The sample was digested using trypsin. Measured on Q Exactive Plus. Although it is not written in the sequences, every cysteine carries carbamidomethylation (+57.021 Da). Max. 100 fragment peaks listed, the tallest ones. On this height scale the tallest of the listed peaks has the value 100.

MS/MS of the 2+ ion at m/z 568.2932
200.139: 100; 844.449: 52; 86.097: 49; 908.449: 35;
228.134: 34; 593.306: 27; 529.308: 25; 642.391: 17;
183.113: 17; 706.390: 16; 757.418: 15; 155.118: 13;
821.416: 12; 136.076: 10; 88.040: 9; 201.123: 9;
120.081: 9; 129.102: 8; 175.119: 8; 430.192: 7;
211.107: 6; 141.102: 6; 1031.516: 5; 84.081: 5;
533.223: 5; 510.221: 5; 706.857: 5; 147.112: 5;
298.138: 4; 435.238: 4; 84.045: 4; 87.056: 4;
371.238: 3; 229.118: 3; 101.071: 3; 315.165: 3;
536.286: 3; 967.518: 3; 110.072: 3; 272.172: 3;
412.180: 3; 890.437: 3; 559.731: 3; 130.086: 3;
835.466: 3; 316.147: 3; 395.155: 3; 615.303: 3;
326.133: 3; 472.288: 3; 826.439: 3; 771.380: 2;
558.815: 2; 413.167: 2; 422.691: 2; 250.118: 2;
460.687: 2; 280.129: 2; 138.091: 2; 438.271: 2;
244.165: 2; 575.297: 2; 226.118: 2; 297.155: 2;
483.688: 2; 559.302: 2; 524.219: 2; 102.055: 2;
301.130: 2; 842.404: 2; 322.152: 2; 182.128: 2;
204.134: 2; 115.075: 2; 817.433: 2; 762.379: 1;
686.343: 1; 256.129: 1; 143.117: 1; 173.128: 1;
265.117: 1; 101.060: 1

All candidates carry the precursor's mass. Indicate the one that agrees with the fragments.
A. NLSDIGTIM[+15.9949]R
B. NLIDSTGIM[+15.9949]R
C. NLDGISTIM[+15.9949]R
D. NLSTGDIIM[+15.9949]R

Candidate A: NLSDIGTIM[+15.9949]R. Matched fragment ions of the b and y series: 12 for A, 7 for B, 6 for C and 7 for D.

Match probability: 99%
Labelled peaks: 86.097 = imm L/I; 87.056 = a1; 88.040 = imm D; 173.128 = int LS-CO; 175.119 = y1; 183.113 = int LS-H2O; 200.139 = a2; 201.123 = int LS; 211.107 = b2-NH3; 228.134 = b2; 229.118 = int DI; 297.155 = y5^2+; 298.138 = b3-NH3; 315.165 = b3; 316.147 = int LSD; 322.152 = y2; 371.238 = y3-CH4SO; 412.180 = b4-H2O; 413.167 = b4-NH3; 430.192 = b4; 435.238 = y3; 472.288 = y4-CH4SO; 529.308 = y5-CH4SO; 536.286 = y4; 575.297 = y5-H2O; 593.306 = y5; 642.391 = y6-CH4SO; 706.390 = y6; 757.418 = y7-CH4SO; 821.416 = y7; 844.449 = y8-CH4SO; 890.437 = y8-H2O; 908.449 = y8